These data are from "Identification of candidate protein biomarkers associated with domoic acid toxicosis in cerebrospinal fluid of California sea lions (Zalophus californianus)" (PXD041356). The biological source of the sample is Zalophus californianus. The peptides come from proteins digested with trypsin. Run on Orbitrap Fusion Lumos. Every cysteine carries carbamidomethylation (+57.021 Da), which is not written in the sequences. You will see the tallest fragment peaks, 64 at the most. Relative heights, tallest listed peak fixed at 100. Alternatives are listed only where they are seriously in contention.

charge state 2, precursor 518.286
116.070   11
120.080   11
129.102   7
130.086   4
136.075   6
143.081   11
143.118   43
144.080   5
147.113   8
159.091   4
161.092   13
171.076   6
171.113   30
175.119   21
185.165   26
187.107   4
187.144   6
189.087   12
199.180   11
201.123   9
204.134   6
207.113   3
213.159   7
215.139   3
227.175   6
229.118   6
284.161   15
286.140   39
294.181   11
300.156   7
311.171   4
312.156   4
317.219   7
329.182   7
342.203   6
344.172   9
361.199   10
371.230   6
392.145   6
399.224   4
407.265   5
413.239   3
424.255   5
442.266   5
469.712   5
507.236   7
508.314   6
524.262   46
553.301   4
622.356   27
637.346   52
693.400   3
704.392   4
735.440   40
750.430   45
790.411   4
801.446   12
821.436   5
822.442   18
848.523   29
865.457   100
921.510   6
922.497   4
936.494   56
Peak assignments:
175.119	y1 +R
361.199	y2 +W
524.262	y3 +Y
637.346	y4 +L
750.430	y5 +L
865.457	y6 +D
936.494	y7 +A
171.113	b2 +VA
286.140	b3 +D
399.224	b4 +L
344.172	y2-NH3
507.236	y3-NH3
143.118	a2
371.230	a4
199.180	LL-CO internal
201.123	DL-CO internal
227.175	LL internal
229.118	DL internal
300.156	ADL internal
342.203	DLL internal
413.239	ADLL internal
136.075	imm(Y)
159.091	imm(W)
Rank 1: VADLLYWR - near certain, 99%
Mods: none; Molecular formula: C50H74N12O12; Theoretical neutral mass: 1034.5549 Da; Intensity explained: 59%; Bonds covered: 7 of 7; Protein match: Reticulon (RTN4, A0A6J2FHS8)
Probably co-isolated: STLINTLFK [z=2] - y1 147.113, b2 189.087, y2 294.181, y3 407.265, y4 508.314, y5 622.356, y6 735.440, y7 848.523